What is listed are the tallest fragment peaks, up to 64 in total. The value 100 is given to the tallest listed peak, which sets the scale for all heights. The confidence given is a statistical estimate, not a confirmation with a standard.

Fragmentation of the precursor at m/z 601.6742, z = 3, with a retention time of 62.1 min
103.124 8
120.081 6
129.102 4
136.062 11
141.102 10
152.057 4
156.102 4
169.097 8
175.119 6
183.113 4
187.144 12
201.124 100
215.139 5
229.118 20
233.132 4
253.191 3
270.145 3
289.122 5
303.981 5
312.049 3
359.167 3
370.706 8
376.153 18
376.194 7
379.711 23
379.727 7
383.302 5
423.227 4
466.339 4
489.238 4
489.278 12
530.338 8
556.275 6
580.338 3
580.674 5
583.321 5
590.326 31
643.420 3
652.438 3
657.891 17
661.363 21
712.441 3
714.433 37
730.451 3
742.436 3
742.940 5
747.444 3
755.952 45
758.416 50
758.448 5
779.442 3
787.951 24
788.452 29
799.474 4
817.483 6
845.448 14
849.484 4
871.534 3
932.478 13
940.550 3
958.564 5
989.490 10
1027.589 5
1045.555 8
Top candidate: no peptide assigned
Precursor neutral mass: 1802.001 Da

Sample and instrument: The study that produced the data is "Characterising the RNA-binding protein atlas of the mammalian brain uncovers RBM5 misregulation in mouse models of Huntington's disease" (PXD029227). The specimen is from Mus musculus. Conditions of this sample: material: brain hemisphere dissociated cells; genotype: wild type (R6/2 littermate); treatment: not cross-linked; extract: oligo(dT) pull-down of RNA-bound peptides; method: Q Exactive HF, C18 nanoLC, DDA. Proteolysis was carried out with trypsin. MS/MS fragmentation: HCD.